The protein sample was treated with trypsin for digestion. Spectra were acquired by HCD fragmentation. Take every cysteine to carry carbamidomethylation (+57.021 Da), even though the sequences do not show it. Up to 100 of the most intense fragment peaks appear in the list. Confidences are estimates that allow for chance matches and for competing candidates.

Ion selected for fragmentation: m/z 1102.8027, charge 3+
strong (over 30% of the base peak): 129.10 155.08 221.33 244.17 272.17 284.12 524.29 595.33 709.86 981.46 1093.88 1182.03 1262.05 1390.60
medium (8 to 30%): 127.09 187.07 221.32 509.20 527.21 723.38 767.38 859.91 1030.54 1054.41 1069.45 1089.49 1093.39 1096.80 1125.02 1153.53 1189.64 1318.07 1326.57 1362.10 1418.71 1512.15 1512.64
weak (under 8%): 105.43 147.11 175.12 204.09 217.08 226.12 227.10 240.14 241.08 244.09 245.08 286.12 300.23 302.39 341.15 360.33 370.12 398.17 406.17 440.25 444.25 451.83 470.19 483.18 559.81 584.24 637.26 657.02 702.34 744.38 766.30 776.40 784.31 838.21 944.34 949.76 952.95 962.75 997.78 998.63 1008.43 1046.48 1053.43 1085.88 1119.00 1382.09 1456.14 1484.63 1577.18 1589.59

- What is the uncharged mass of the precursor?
  The value is 3305.386 Da, the product of (m/z − 1.00728) and 3.

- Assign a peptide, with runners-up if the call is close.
  GPEGGEGAECGGASEGGEGQN(+0.98)GGDAAPARPPAGEPR, 99%

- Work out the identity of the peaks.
  175.12  y1
272.17  y2
723.38  y7
440.25  y8^2
524.29  y10^2
559.81  y11^2
1189.64  y12
595.33  y12^2
1418.71  y15
709.86  y15^2
767.38  y16^2
859.91  y18^2
952.95  y20^2
981.46  y21^2
1089.49  y23^2
1125.02  y24^2
1153.53  y25^2
1182.03  y26^2
1262.05  y27^2
1326.57  y28^2
1362.10  y29^2
1390.60  y30^2
1512.15  y33^2
1008.43  y33^3
155.08  b2
284.12  b3
341.15  b4
398.17  b5
527.21  b6
584.24  b7
784.31  b9
944.34  b10
1030.54  y10-NH3
1318.07  y28-NH3^2
1382.09  y30-NH3^2
509.20  b6-H2O
637.26  b8-H2O
766.30  b9-H2O
127.09  a2
1096.80  prec-H2O^3
187.07  internal EG
217.08  internal SE
226.12  internal PAG
227.10  internal PE
240.14  internal AAP
244.09  internal QN(+0.98)
470.19  internal PEGGE
1512.64  y33^2 M+1